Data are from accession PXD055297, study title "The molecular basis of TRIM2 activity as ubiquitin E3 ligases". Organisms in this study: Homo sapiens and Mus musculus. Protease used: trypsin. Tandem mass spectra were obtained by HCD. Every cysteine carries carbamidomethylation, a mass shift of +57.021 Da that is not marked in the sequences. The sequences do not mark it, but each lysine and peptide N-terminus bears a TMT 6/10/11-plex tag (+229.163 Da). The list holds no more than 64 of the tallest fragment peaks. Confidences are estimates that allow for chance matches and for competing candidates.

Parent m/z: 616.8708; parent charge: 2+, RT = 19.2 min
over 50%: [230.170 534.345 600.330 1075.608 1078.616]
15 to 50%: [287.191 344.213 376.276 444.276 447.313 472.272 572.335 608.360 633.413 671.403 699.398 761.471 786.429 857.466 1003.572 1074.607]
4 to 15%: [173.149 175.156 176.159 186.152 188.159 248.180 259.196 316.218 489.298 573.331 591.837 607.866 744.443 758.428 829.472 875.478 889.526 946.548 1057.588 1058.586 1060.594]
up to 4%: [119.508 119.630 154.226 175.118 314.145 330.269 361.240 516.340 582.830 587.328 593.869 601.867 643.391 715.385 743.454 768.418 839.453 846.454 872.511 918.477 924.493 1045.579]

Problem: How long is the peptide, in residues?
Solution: 8 residues long.

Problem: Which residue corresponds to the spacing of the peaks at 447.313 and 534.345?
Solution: The distance between the peaks is 87.032, which fits the residue mass of serine (S), 87.032.

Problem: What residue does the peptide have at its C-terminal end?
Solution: K = lysine.

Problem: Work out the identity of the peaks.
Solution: {"230.170": "whole tag", "259.196": "a1", "287.191": "b1", "314.145": "GQQ internal", "316.218": "a2", "344.213": "b2", "376.276": "y1", "444.276": "a3", "447.313": "y2", "472.272": "b3", "534.345": "y3", "572.335": "a4", "600.330": "b4", "607.866": "p-H2O++", "608.360": "p-NH3++", "633.413": "y4", "671.403": "a5", "699.398": "b5", "743.454": "y5-H2O", "744.443": "y5-NH3", "761.471": "y5", "768.418": "b6-H2O", "786.429": "b6", "829.472": "a7", "839.453": "b7-H2O", "857.466": "b7", "872.511": "y6-NH3", "889.526": "y6", "946.548": "y7"}

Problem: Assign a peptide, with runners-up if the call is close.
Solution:
  GGQQVSAK (99%)

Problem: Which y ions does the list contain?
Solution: y1, y2, y3, y4, y5, y6 and y7.

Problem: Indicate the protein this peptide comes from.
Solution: Transcriptional repressor p66 alpha (Gatad2a, Q8CHY6, Mus musculus), residues 222 to 229.

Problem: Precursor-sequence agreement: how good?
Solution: A theoretical m/z of 616.8718 puts the error at -1.6 ppm.

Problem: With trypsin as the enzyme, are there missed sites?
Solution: None.